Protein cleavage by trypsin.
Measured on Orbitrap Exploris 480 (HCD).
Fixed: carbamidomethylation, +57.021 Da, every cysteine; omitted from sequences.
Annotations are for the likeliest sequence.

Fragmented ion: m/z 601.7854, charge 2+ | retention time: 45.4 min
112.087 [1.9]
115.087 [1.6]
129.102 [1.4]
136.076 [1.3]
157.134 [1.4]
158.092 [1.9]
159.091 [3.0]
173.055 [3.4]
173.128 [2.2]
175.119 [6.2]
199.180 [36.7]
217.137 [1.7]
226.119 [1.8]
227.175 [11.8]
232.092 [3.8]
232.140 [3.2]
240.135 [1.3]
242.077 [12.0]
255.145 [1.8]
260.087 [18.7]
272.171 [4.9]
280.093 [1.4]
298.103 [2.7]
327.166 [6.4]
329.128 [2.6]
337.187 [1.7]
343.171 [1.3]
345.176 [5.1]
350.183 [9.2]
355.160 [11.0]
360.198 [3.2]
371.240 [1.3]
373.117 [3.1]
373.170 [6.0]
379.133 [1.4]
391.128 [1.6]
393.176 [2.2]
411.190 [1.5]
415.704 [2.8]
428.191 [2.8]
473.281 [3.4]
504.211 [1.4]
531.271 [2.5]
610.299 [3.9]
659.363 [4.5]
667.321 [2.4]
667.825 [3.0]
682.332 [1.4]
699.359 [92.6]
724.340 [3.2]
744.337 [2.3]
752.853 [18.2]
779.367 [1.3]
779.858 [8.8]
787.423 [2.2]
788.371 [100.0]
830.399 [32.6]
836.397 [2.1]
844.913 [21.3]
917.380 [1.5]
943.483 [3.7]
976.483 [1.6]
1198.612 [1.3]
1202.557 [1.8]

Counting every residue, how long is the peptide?
Peptide length = 11 residues.

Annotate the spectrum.
y6 (699.36), y7 (830.40), b3 (260.09), b3-H2O (242.08), b4-H2O (355.16), y6 2+ (350.18), y1 (175.12), b4 (373.17), a4 (345.18), y2 (272.17), a3 (232.09), y8 (943.48), b2 (173.06), y7 2+ (415.70), internal PAC (329.13), y4 (531.27), imm(R-NH3) (112.09), y1-NH3 (158.09), precursor (1202.56), y2-NH3 (255.15), y6-NH3 (682.33), b5 (504.21), y3 (371.24)

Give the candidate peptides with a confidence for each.
DGSIMPACVPR
Est. probability: 99%